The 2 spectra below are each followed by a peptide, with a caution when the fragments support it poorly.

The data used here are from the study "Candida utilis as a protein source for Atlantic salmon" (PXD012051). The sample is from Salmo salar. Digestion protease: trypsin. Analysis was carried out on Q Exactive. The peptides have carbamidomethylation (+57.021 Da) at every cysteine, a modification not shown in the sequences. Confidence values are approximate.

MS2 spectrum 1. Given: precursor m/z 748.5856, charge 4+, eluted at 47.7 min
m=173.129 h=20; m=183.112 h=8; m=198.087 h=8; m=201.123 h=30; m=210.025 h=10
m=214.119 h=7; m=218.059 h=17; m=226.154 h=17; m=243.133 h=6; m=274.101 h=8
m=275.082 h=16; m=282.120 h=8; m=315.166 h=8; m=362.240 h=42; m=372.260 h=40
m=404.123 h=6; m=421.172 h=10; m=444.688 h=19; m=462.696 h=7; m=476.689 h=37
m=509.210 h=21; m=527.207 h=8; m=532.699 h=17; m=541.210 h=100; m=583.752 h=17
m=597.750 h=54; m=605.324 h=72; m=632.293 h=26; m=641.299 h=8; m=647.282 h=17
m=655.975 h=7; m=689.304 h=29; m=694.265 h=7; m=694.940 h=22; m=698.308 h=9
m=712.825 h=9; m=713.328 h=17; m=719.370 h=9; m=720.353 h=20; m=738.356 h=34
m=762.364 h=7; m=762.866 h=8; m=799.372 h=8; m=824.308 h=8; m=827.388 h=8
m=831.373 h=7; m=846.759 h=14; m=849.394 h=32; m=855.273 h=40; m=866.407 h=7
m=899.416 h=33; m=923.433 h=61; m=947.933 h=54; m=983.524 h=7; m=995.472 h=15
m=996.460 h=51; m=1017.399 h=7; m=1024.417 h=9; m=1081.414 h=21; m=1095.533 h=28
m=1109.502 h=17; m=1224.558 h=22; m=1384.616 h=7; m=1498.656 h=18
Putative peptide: GSHSHGM(ox)GGQEIVTVNCEVFEN(deam)ENSKK
Probability correct: 0.60
Alternatives: GSHSHGM(ox)GGQEIVTVNCEVFENEN(deam)SKK, probability 0.35
Same sequence; the site is what is uncertain.
Precursor neutral mass: 2990.313 Da
Fragment matches for the first candidate:
| m/z | ion |
|---|---|
| 362.240 | y3 |
| 605.324 | y5 |
| 720.353 | y6 |
| 849.394 | y7 |
| 996.460 | y8 |
| 1095.533 | y9 |
| 1224.558 | y10 |
| 1384.616 | y11 |
| 1498.656 | y12 |
| 799.372 | y13^2 |
| 899.416 | y15^2 |
| 282.120 | b3 |
| 824.308 | b9 |
| 476.689 | b10^2 |
| 1081.414 | b11 |
| 541.210 | b11^2 |
| 597.750 | b12^2 |
| 647.282 | b13^2 |
| 831.373 | y7-18 |
| 532.699 | b11-17^2 |
| 689.304 | b14-17^2 |
| 173.129 | int. VT-28 |
| 183.112 | int. VT-18 |
| 201.123 | int. VT |
| 214.119 | int. VN |
| 243.133 | int. EI |
| 275.082 | int. NC |
| 315.166 | int. TVN |
| 404.123 | int. NCE |

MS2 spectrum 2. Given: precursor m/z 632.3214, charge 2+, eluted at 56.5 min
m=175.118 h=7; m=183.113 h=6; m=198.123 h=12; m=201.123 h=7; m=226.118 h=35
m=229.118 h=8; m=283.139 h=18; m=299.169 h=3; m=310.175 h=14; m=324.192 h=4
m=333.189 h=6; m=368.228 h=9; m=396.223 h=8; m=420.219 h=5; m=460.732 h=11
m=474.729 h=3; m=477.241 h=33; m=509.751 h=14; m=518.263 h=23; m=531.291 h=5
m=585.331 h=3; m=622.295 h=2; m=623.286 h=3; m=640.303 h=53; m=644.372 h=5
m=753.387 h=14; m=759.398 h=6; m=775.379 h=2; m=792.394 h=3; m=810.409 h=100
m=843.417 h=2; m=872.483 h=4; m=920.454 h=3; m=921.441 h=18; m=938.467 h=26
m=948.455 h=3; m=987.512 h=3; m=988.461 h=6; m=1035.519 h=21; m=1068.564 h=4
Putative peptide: LDPQGLYGSASR
Probability correct: 0.75
Precursor neutral mass: 1262.628 Da
Fragment matches:
| m/z | ion |
|---|---|
| 175.118 | y1 |
| 333.189 | y3 |
| 420.219 | y4 |
| 477.241 | y5 |
| 640.303 | y6 |
| 753.387 | y7 |
| 810.409 | y8 |
| 938.467 | y9 |
| 1035.519 | y10 |
| 518.263 | y10^2 |
| 229.118 | b2 |
| 622.295 | y6-18 |
| 792.394 | y8-18 |
| 920.454 | y9-18 |
| 921.441 | y9-17 |
| 460.732 | y9-18^2 |
| 509.751 | y10-17^2 |
| 201.123 | a2 |
| 198.123 | int. PQ-28 |
| 226.118 | int. PQ |
| 283.139 | int. PQG |
| 299.169 | int. QGL |
| 396.223 | int. PQGL |